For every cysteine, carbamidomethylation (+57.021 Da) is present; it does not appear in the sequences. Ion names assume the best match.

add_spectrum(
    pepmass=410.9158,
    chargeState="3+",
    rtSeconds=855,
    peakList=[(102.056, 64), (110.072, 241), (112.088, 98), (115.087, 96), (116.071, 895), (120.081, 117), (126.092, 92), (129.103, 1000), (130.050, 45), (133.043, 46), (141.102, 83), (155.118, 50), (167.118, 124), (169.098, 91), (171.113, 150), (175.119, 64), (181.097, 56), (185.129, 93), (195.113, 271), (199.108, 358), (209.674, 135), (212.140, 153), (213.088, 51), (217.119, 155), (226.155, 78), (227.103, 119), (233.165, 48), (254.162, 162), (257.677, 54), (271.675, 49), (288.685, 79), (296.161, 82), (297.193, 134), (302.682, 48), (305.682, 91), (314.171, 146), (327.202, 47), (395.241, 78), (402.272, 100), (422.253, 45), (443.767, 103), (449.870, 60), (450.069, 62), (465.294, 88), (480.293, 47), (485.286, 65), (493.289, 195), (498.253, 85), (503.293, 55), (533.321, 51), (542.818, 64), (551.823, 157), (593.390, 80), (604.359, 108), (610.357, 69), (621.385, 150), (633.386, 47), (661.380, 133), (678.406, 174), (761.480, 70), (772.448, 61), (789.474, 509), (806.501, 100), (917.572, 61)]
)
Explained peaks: 112.088 = immonium R-NH3, 116.071 = y1, 199.108 = y2-H2O, 217.119 = y2, 226.155 = b2, 296.161 = y3-H2O, 297.193 = int(PAK), 302.682 = b6-NH3²⁺, 305.682 = y6²⁺, 314.171 = y3, 327.202 = int(KPT), 395.241 = b8²⁺, 422.253 = int(PRPA), 493.289 = int(PRPAA), 503.293 = y10²⁺, 533.321 = b5-NH3, 542.818 = y11-H2O²⁺, 551.823 = y11²⁺, 593.390 = a6, 604.359 = b6-NH3, 610.357 = y6, 621.385 = b6, 761.480 = a8, 772.448 = b8-NH3, 789.474 = b8, 917.572 = b9
Top candidate: KPRPAAPAKPTP, probability 0.99
Elemental formula: C56H95N17O14 | Calculated mass: 1229.7244 Da | Precursor error: +0.9 ppm | Intensity explained: 46% | Bond coverage: 7 of 11 | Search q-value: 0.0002 | Protein match: H15 domain-containing protein (A0A1I8J307) | Organism: Macrostomum lignano | Neutral mass: 1229.726 Da | Residues whose order the peaks leave open: R3-A6, P7-A8

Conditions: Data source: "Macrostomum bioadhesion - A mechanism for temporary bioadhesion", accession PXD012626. The biological material was derived from Macrostomum lignano. Conditions of this sample: strain: DV1; material: tail tissue; extract: deglycosylated. Digested with Lys-N. Instrument: Q Exactive, HCD.